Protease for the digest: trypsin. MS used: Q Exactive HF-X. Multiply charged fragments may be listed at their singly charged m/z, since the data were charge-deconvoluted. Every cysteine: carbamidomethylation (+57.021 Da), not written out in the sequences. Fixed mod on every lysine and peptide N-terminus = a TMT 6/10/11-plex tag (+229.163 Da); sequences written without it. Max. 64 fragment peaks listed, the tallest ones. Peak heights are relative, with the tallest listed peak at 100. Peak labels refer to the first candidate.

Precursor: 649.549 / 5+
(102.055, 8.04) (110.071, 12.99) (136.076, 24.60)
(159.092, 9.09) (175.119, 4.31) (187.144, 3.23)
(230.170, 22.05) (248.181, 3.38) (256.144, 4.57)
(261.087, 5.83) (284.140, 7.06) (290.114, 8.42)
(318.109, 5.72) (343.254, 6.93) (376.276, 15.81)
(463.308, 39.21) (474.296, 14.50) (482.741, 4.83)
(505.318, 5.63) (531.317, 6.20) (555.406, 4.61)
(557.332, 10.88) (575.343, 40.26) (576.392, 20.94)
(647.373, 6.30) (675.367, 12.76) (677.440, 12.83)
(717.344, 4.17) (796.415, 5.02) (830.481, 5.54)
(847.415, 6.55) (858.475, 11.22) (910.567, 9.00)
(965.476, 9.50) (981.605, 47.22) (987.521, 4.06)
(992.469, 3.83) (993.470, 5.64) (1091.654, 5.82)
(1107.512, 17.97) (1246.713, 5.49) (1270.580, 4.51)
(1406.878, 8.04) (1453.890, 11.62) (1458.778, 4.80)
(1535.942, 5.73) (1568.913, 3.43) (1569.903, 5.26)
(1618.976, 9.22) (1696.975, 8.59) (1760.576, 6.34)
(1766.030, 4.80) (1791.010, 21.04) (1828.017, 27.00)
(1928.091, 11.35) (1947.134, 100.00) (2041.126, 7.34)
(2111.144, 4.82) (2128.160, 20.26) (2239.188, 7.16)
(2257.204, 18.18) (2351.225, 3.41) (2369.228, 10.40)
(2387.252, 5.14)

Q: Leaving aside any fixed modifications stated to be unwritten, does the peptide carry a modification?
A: No, nothing to report.

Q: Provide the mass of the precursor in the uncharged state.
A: 3242.709 Da; that is (m/z − 1.00728) times 5.

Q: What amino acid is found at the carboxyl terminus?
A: It is arginine (R).

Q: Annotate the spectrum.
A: 981.605 y7 | 575.343 b3 | 1828.017 y12 | 230.170 tag ion | 2128.160 y15 | 2257.204 y16 | 474.296 b2 | 1453.890 y9 | 858.475 b5 | 557.332 b3-H2O | 2369.228 y17-NH3 | 159.092 immonium W | 910.567 y6 | 1696.975 y11 | 102.055 immonium E | 2041.126 y14 | 2239.188 y16-H2O | 343.254 b1 | 830.481 a5 | 2111.144 y15-NH3 | 175.119 y1 | 987.521 b6 | 1568.913 y10

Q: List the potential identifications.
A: LMTPWEESNVMQDKDAPSPKPR (0.99)

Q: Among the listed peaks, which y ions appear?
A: y1, y6, y7, y9, y10, y11, y12, y14, y15 and y16.

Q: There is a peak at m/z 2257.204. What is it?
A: m/z 2257.204 represents y16, namely the last 16 residues (ESNVMQDKDAPSPKPR), charge 1+.

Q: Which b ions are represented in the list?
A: b1, b2, b3, b5 and b6.

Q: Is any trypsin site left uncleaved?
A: 1 missed: after K14.